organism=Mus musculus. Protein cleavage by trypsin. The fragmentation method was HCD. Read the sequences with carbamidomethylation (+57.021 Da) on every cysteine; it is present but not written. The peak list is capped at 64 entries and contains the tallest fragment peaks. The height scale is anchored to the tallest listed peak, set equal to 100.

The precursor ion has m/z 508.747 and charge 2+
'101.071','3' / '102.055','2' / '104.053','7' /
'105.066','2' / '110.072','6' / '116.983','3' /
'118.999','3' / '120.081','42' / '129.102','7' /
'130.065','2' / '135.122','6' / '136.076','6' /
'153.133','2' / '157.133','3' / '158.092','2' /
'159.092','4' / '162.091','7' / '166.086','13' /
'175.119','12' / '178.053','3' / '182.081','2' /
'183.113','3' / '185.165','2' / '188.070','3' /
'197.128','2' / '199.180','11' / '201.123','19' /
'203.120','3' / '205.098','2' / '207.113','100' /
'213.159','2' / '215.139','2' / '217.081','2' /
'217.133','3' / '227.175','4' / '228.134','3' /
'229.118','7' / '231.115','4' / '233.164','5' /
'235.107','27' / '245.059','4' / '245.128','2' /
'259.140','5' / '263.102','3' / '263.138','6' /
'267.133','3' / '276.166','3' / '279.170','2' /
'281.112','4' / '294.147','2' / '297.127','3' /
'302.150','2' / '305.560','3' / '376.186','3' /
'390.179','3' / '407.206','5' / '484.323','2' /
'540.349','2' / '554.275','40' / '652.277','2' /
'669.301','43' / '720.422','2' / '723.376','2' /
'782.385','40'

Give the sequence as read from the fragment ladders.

Since the precursor at m/z 508.747 has charge 2+, its neutral mass is 1015.479 Da.

The y series is read from the C-terminus and starts from water plus a proton (19.018):
y1 175.119: +156.101 = R
y2 276.166: +101.047 = T
y3 407.206: +131.040 = M
y4 554.275: +147.069 = F
y5 669.301: +115.026 = D
y6 782.385: +113.084 = L/I
Remaining mass between the last y ion and MH+: 234.10 = possibly A + Y, or F + S, or H + P (order not shown)

Result: {234.10}LDFMTR, incomplete where a mass is shown. Each L may be isoleucine.

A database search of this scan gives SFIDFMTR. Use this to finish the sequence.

SF weighs 234.100, for the gap of 234.10.
The whole peptide comes to 1015.480 Da, against 1015.479 measured.

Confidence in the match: very high, 99%
Peak annotations:
- imm. M, 104.053
- imm. F, 120.081
- y(1)-NH3, 158.092
- y(1), 175.119
- internal-ID-CO, 201.123
- a(2), 207.113
- internal-ID, 229.118
- b(2), 235.107
- y(2)-NH3, 259.140
- internal-DF, 263.102
- y(2), 276.166
- internal-FID, 376.186
- y(3)-NH3, 390.179
- y(3), 407.206
- y(4), 554.275
- y(5)-NH3, 652.277
- y(5), 669.301
- y(6), 782.385